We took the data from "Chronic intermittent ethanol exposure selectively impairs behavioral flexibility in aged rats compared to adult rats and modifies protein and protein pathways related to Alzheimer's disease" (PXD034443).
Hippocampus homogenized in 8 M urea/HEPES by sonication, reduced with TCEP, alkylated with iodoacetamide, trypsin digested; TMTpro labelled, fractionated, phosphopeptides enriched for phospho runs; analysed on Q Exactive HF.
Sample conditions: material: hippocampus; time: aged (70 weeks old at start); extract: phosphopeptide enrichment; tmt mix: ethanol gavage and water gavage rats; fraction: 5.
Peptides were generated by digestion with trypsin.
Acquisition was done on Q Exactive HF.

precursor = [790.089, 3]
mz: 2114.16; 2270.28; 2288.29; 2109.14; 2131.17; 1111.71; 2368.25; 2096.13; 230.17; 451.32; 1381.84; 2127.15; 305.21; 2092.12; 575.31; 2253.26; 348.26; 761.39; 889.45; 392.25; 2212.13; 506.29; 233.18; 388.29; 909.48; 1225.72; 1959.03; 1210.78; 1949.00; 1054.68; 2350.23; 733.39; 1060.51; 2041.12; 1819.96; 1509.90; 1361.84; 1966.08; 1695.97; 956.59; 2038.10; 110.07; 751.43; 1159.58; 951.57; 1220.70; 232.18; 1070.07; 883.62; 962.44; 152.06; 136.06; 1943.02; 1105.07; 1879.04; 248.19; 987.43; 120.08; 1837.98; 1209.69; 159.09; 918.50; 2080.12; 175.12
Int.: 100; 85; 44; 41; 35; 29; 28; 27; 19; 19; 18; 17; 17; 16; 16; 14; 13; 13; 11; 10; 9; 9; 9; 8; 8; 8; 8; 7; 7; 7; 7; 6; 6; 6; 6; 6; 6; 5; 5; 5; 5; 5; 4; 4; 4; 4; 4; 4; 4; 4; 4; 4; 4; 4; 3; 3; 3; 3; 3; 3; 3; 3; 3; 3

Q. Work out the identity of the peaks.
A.
- y5, 1111.71
- precursor, 2368.25
- y1, 451.32
- y8, 1381.84
- whole tag, 305.21
- b3-H3PO4, 575.31
- b4-H3PO4, 761.39
- b5-H3PO4, 889.45
- b1, 392.25
- b2, 506.29
- y6, 1210.78
- y4, 1054.68
- b7-H3PO4, 1060.51
- b12-H3PO4, 1819.96
- y9, 1509.90
- y10, 1695.97
- b8-H3PO4, 1159.58
- y2, 883.62
- y12-H3PO4, 1879.04
- b5, 987.43
- immonium W, 159.09

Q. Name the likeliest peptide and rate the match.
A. [+304.2071]-SNS[+79.9663]WQGNVGGNK[+304.2071]K[+304.2071]
Confidence: 99%